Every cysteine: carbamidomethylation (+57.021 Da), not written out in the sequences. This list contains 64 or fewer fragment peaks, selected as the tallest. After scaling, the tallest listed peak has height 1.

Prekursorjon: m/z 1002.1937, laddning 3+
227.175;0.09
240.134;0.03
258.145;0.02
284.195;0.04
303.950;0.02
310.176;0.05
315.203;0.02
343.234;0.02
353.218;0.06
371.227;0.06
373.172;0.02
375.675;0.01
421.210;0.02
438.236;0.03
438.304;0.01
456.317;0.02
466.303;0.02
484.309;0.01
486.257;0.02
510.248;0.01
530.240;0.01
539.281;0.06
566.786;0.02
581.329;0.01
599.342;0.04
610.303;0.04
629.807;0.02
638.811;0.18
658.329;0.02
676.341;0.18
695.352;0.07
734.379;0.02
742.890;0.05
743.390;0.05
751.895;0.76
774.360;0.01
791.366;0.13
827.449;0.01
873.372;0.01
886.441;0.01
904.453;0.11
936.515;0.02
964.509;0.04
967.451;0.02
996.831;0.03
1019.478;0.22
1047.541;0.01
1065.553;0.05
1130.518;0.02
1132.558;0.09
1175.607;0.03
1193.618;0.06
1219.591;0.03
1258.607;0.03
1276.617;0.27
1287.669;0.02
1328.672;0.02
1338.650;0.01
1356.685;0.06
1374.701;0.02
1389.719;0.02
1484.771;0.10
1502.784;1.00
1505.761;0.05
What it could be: unidentified
Neutral mass: 3003.559 Da

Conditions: Species of origin: Mus musculus. Proteins were subjected to digestion with trypsin. Fragmentation by HCD; spectra measured on Q Exactive HF.